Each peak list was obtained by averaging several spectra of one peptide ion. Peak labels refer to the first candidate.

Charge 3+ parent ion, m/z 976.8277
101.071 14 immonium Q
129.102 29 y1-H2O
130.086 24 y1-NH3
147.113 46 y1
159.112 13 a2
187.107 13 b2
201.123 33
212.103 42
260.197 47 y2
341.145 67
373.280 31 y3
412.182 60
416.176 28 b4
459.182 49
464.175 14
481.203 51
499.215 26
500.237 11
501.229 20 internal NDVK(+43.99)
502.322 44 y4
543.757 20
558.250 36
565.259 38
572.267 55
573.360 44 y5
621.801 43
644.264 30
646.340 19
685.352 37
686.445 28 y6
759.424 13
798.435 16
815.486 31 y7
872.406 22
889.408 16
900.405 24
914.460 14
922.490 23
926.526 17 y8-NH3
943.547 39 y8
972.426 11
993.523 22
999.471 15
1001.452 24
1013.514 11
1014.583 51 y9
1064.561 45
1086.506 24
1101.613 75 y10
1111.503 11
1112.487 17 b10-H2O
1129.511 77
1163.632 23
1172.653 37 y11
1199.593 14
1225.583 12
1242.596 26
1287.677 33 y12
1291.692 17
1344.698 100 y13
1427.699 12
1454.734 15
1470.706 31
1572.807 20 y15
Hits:
* SVNDVK(+43.99)ADEQILDIGDASAQELAEILK 98%
Modified residues: carboxylation on K6
Calculated monoisotopic mass: 2927.4611 Da
Explained intensity: 41%
Organism: Escherichia coli

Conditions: Sampled organism(s): Escherichia coli. The spectra were recorded with HCD fragmentation.